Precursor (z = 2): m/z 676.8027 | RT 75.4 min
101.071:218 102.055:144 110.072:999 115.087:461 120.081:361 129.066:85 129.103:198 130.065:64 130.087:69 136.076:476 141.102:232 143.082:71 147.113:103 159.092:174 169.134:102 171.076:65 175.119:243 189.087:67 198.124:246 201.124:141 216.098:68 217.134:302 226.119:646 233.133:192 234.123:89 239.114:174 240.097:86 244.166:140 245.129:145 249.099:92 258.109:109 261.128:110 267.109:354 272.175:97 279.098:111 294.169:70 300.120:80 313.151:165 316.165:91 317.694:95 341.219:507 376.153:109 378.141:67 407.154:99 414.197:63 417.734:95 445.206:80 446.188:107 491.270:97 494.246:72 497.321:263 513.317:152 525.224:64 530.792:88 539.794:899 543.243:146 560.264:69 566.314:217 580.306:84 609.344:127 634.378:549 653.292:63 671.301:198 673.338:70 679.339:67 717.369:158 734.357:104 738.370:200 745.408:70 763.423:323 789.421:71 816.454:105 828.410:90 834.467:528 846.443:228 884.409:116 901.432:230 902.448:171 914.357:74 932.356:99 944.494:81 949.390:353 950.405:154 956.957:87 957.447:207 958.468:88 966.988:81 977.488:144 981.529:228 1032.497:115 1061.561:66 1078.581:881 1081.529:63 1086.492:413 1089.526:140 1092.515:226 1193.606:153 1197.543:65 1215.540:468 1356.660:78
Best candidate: HEEEFDLFMR
Certainty: very strong
Modifications: none; Mass error: +3.1 ppm; Intensity explained: 20%; Bonds covered: 6 of 9; Source protein: SWI/SNF-related matrix-associated actin-dependent regulator of chromatin subfamily A member 4 (SMARCA4, P51532)
Marked peaks:
* 102.06 = Imm-E
* 110.07 = Imm-H
* 120.08 = Imm-F
* 175.12 = y1
* 239.11 = a2
* 249.10 = b2-H2O
* 267.11 = b2
* 378.14 = b3-H2O
* 566.31 = y4
* 828.41 = y6
* 957.45 = y7
* 1086.49 = y8
* 1215.54 = y9

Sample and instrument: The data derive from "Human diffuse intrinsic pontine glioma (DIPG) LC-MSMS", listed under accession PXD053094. The sample was prepared from Homo sapiens. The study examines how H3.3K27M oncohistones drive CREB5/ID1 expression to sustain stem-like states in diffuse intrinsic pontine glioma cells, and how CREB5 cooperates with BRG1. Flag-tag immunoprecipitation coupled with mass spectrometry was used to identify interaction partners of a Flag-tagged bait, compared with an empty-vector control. Conditions of this sample: material: anti-Flag immunoprecipitate from whole-cell lysate; extract: Flag affinity pull-down, SDS-PAGE gel bands. Proteins were digested with trypsin. Tandem mass spectra were obtained on Q Exactive HF by means of HCD fragmentation.